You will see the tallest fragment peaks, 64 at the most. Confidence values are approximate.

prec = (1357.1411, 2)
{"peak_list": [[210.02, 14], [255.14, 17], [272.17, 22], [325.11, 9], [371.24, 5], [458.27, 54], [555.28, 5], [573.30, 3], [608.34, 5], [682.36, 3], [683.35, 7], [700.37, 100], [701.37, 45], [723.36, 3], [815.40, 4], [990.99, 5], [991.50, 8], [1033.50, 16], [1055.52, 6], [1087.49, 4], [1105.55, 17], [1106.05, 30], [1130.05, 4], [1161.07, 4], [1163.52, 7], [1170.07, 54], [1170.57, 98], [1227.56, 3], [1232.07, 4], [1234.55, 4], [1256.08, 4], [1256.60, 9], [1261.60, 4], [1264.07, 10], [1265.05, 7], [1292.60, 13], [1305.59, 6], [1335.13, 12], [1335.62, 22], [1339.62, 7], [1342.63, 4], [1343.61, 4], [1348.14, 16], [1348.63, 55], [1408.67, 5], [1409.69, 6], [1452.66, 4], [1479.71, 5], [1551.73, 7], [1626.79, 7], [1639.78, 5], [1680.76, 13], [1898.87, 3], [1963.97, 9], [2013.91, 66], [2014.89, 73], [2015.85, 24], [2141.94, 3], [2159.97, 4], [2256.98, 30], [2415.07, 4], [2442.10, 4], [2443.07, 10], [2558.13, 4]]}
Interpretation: MAGDETQPTRFAFVEFADQNSVPR
Probability: 0.99
Lower-ranked matches: none
Modifications: none; Theoretical neutral mass: 2712.2602 Da; Share of listed intensity explained: 68%; Cleavages seen: 17 of 23; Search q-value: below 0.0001; Neutral mass: 2712.268 Da
Fragment matches:
y2	272.17
y3	371.24
y4	458.27
y6	700.37
y7	815.40
y9	1033.50
y11	1261.60
y12	1408.67
y13	1479.71
y14	1626.79
y17 2+	990.99
y19 2+	1105.55
y20 2+	1170.07
y21 2+	1227.56
y22 2+	1256.08
b10	1087.49
b11	1234.55
b12	1305.59
b13	1452.66
b14	1551.73
b15	1680.76
b17	1898.87
b18	2013.91
b19	2141.94
b22	2442.10
y2-NH3	255.14
y5-NH3	555.28
y6-H2O	682.36
y6-NH3	683.35
y17-NH3	1963.97
y20-H2O 2+	1161.07
b21-NH3 2+	1163.52
precursor-H2O 2+	1348.14
precursor-NH3 2+	1348.63
y17 2+ isotope	991.50
y19 2+ isotope	1106.05
y20 2+ isotope	1170.57
y22 2+ isotope	1256.60
y12 isotope	1409.69

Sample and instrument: Organisms in this study: Homo sapiens and Mus musculus. Digestion protease: trypsin. Instrument used: Q Exactive.